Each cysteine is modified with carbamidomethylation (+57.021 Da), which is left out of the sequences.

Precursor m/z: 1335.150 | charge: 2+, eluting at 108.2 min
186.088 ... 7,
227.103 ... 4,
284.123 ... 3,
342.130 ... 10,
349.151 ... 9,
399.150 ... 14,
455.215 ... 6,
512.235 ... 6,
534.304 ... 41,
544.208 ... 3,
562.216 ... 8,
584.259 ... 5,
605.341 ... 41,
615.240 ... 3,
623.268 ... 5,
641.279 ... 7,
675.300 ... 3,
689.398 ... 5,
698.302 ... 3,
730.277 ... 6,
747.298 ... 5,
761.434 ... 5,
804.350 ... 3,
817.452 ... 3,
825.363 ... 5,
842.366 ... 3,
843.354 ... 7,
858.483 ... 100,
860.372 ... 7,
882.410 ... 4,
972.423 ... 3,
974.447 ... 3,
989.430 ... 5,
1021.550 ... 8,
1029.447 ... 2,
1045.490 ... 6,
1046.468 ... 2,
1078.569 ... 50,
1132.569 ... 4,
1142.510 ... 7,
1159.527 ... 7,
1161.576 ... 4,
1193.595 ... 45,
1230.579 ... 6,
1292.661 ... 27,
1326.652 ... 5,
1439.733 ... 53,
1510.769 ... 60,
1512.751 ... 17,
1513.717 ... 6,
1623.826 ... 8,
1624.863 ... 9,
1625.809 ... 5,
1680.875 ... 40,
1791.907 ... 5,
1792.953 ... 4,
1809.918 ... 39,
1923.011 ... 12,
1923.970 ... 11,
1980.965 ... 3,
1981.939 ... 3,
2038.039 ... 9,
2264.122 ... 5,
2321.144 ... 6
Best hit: NAYGPEDIEGLAFVDGYPGVAPYVR (confidence 99%)
Theoretical neutral mass: 2668.2809 Da; Matched intensity: 81%; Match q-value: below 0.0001; From protein: Methylmalonyl-CoA mutase (EHO51_10705, A0A3G8M797)
Marked peaks: 534.304 is y4 | 605.341 is y5 | 761.434 is y7 | 858.483 is y8 | 1021.550 is y9 | 1078.569 is y10 | 1193.595 is y11 | 1292.661 is y12 | 1439.733 is y13 | 1510.769 is y14 | 1680.875 is y16 | 1809.918 is y17 | 1923.011 is y18 | 2038.039 is y19 | 2264.122 is y21 | 1132.569 is y21^2 | 2321.144 is y22 | 186.088 is b2 | 349.151 is b3 | 747.298 is b7 | 860.372 is b8 | 989.430 is b9 | 1159.527 is b11 | 1791.907 is y17-H2O | 615.240 is b6-NH3 | 842.366 is b8-H2O | 843.354 is b8-NH3 | 1142.510 is b11-NH3 | 227.103 is PE internal | 284.123 is GPE internal | 342.130 is PED internal | 399.150 is GPED internal | 455.215 is PEDI internal | 584.259 is PEDIE internal | 641.279 is PEDIEG internal

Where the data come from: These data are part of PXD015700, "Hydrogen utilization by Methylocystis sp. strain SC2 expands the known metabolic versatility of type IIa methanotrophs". Organism of origin: Methylocystis hydrogenophila. Experimental condition: strain: SC2; material: cells. Digestion of the proteins employed trypsin. Acquisition was done on Q Exactive.